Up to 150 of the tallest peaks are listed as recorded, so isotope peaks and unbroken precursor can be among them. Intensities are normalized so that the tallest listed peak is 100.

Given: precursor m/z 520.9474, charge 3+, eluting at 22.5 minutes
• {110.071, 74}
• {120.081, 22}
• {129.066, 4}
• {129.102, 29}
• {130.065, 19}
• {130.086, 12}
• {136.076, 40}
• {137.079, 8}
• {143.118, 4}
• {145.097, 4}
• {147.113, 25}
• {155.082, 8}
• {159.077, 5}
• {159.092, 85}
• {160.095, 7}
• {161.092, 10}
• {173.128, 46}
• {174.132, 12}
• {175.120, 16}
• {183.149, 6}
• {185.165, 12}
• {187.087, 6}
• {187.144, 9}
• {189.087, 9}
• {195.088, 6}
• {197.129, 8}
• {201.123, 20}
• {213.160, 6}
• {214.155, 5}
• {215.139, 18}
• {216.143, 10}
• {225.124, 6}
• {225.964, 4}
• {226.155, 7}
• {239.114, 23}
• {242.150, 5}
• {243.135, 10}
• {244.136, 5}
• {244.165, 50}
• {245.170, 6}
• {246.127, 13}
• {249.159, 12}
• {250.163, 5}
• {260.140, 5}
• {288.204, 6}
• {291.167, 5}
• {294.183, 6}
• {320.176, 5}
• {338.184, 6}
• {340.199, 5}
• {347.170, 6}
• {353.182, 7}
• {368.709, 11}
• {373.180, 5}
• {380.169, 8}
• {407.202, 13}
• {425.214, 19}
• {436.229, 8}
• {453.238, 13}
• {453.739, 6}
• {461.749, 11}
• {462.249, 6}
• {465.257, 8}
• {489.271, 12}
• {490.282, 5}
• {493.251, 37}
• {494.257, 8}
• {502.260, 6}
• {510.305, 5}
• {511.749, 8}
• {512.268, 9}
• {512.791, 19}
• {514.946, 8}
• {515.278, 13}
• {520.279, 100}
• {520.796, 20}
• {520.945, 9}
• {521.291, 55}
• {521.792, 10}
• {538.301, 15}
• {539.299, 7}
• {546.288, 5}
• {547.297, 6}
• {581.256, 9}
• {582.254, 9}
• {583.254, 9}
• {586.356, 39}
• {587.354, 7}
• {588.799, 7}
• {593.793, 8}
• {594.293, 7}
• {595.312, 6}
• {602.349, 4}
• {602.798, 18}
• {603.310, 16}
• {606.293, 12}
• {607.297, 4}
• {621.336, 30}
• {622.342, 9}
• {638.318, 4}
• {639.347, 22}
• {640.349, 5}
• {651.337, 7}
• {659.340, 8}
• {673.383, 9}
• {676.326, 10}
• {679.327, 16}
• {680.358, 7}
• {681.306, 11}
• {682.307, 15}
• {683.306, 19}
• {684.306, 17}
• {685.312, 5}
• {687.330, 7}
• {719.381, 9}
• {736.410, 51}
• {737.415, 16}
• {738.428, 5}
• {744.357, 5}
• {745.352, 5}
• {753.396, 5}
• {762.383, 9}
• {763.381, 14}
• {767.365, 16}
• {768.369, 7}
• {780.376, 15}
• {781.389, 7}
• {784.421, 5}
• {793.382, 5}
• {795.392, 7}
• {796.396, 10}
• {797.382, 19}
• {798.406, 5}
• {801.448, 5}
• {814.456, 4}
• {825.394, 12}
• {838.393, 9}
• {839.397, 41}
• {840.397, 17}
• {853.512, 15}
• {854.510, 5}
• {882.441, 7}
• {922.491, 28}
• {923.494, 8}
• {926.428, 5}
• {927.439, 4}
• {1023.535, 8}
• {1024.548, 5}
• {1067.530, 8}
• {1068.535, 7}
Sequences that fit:
* HTVSITWGGQHIPK (firm, 99%)
Formula: C71H109N21O19 | Monoisotopic mass: 1559.8209 Da | Precursor mass error: -0.3 ppm | Explained intensity: 38% | Backbone bonds with an ion: 11 of 13
Peak assignments:
mz,ion
147.113,y1
244.165,y2
340.199,y6(2+)
736.410,y7
368.709,y7(2+)
922.491,y8
461.749,y8(2+)
1023.535,y9
512.268,y9(2+)
239.114,b2
338.184,b3
425.214,b4
538.301,b5
639.347,b6
320.176,b6(2+)
882.441,b8
1067.530,b10
602.798,b11(2+)
659.340,b12(2+)
129.102,y1-H2O
130.086,y1-NH3
226.155,y2-H2O
719.381,y7-NH3
453.238,y8-NH3(2+)
407.202,b4-H2O
621.336,b6-H2O
593.793,b11-H2O(2+)
510.305,a5
514.946,parent-H2O(3+)
515.278,parent-NH3(3+)
520.945,parent(3+)
380.169,GGQH internal
436.229,GQHI internal
110.071,Imm-H
159.092,Imm-W
160.095,Imm-W isotope
245.170,y2 isotope
453.739,y8-NH3(2+) isotope
462.249,y8(2+) isotope
539.299,b5 isotope
594.293,b11-H2O(2+) isotope
622.342,b6-H2O isotope
640.349,b6 isotope
737.415,y7 isotope
923.494,y8 isotope
1068.535,b10 isotope

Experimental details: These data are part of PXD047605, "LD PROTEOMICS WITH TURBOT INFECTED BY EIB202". Organism of origin: Scophthalmus maximus. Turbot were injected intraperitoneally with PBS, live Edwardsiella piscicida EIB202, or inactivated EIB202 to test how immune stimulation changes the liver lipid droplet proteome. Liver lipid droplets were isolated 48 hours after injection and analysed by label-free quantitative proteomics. Sample details: material: liver lipid droplets; time: 48 hours post-injection; treatment: PBS injection (control). Digest: trypsin. Tandem mass spectra were obtained on Q Exactive HF by means of HCD fragmentation.